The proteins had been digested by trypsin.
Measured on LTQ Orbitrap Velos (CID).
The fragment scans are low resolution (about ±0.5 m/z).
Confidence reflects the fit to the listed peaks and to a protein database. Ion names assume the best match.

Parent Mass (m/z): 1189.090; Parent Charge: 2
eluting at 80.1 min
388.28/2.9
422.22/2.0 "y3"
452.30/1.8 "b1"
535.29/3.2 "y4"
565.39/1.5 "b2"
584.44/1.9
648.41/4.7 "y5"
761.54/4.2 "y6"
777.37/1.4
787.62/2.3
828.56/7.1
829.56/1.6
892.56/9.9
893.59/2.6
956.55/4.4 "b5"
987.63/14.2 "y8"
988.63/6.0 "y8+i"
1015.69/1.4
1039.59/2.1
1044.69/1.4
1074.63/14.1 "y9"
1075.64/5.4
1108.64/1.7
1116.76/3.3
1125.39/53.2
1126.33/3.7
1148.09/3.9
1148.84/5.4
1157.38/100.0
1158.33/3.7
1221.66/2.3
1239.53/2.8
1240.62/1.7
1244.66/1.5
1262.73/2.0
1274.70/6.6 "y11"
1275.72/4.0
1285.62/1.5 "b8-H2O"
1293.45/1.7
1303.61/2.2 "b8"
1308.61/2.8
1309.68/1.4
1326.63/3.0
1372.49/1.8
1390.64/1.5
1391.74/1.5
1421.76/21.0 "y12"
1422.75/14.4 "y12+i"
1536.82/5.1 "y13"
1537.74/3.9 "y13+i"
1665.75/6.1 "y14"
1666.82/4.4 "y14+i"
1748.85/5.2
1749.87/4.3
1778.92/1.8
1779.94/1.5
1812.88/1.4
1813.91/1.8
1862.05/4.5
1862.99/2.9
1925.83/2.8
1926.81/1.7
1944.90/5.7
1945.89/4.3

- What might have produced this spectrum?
  [iTRAQ8plex]-M[Oxidation]LM[Oxidation]EDFSLSPEIILSC[Carbamidomethyl]R, probability 99%